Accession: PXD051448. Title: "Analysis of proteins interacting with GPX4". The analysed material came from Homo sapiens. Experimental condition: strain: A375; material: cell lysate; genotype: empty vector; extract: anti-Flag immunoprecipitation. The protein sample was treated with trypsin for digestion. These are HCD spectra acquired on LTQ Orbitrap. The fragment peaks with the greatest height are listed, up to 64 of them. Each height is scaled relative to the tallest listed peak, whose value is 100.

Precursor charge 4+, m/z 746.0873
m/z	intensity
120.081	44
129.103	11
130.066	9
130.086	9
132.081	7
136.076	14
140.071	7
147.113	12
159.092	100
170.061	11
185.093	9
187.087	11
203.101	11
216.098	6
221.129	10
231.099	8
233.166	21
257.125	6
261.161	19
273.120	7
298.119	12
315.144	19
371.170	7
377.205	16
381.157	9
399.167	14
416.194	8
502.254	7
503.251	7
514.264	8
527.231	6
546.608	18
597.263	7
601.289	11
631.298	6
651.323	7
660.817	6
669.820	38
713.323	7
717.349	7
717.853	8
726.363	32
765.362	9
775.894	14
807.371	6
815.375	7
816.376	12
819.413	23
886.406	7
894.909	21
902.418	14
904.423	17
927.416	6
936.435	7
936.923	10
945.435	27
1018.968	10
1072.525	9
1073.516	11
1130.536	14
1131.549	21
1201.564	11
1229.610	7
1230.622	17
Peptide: ETWQQGNTFTC[+47.9847]SVLHEGLHNHHTEK
Match confidence: 90%
Mods: trioxidation on C11
Elemental formula: C126H185N39O44S
Theoretical neutral mass: 2980.3158 Da
Precursor mass error: +1.4 ppm
Intensity explained: 68%
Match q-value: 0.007
Interpreted peaks: 159.092 W immonium; 120.081 F immonium; 669.820 y11²⁺; 726.363 y12²⁺; 945.435 y16²⁺; 819.413 y14²⁺; 894.909 y15²⁺; 315.144 int(WQ); 546.608 y14³⁺; 377.205 y3; 902.418 y7; 775.894 y13²⁺; 399.167 b3-H2O; 147.113 y1; 601.289 y10²⁺; 1201.564 y10; 203.101 a2; 129.103 y1-H2O; 936.923 y16-NH3²⁺; 1018.968 y17²⁺; 1072.525 y9; 765.362 y6; 130.066 y2-NH3²⁺; 130.086 y1-NH3; 514.264 y4; 231.099 b2; 717.853 y12-NH3²⁺; 416.194 int(TWQ); 651.323 y5; 273.120 int(GNT); 936.435 y16-H2O²⁺; 502.254 int(LHNH); 717.349 y12-H2O²⁺; 886.406 y15-NH3²⁺; 713.323 y18³⁺; 216.098 int(NT); 660.817 y11-H2O²⁺; 257.125 int(QQ); 527.231 b4-H2O